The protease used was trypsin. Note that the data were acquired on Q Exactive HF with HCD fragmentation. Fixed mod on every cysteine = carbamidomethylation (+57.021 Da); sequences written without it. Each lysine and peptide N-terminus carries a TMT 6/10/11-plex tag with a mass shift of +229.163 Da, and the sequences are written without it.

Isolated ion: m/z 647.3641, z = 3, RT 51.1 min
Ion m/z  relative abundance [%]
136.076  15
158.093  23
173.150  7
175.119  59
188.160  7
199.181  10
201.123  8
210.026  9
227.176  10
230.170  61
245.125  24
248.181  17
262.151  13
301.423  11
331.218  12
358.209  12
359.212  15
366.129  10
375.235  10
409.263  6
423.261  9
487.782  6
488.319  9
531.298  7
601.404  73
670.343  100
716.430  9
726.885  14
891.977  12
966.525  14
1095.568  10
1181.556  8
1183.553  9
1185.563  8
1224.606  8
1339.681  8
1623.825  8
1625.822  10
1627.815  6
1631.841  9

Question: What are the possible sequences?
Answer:
1) EKEESYDLILSR	99%

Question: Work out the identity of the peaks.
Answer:
670.343,b7 2+
601.404,y5
230.170,whole tag
175.119,y1
245.125,y2-NH3
158.093,y1-NH3
136.076,Imm-Y
359.212,b1
726.885,b8 2+
966.525,y8
262.151,y2
331.218,a1
358.209,y3-NH3
199.181,internal LI-CO
227.176,internal LI
375.235,y3
366.129,internal SYD
1095.568,y9
423.261,b3 2+
488.319,y4
716.430,y6
201.123,internal LS
1339.681,b7
1224.606,y10
531.298,b5 2+
487.782,b4 2+

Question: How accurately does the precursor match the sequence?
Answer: The theoretical m/z is 647.3629, which gives an error of +1.9 ppm.

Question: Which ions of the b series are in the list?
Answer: b1, b3, b4, b5, b7 and b8.

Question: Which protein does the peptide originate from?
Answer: Glutathione S-transferase A4 (Gsta4, P24472), residues 116 to 127.

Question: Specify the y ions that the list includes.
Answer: y1, y2, y3, y4, y5, y6, y8, y9 and y10.